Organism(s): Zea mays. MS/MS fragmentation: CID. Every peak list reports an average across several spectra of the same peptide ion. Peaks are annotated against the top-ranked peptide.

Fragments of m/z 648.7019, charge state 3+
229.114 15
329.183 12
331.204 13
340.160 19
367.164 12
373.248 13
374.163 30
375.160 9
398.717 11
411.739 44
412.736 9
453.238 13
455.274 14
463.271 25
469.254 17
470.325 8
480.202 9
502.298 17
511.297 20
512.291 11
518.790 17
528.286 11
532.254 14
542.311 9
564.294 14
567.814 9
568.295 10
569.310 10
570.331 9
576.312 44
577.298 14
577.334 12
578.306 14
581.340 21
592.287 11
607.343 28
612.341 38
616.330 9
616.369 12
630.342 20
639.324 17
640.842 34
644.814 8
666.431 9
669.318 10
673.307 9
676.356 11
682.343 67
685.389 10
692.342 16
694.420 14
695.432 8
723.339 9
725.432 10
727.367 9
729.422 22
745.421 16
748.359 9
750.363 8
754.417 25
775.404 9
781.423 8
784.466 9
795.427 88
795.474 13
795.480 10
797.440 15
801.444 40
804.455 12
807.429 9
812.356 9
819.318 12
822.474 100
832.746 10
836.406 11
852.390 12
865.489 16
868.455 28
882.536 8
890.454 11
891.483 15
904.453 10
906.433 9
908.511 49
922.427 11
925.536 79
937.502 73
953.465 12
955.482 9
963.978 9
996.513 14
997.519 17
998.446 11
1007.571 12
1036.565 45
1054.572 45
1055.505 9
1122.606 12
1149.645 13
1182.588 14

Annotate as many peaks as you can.
511.297 y4+
612.341 y5+
725.432 y6+
822.474 y7+
411.739 y7++
937.502 y8+
469.254 y8++
1036.565 y9+
518.790 y9++
1149.645 y10+
801.444 y14++
865.489 y15++
577.334 y15+++
568.295 b5+
682.343 b6+
795.427 b7+
908.511 b8+
1007.571 b9+
1122.606 b10+
804.455 y7-H2O+
891.483 b8-NH3+
340.160 internal-PQN
367.164 internal-THQ
453.238 internal-PQNL
577.298 internal-PLTHQ
512.291 y4+ 13C

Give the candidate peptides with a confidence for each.
DVKPQNLLVDPLTHQVK
Est. probability: 0.99
Could also be: none in contention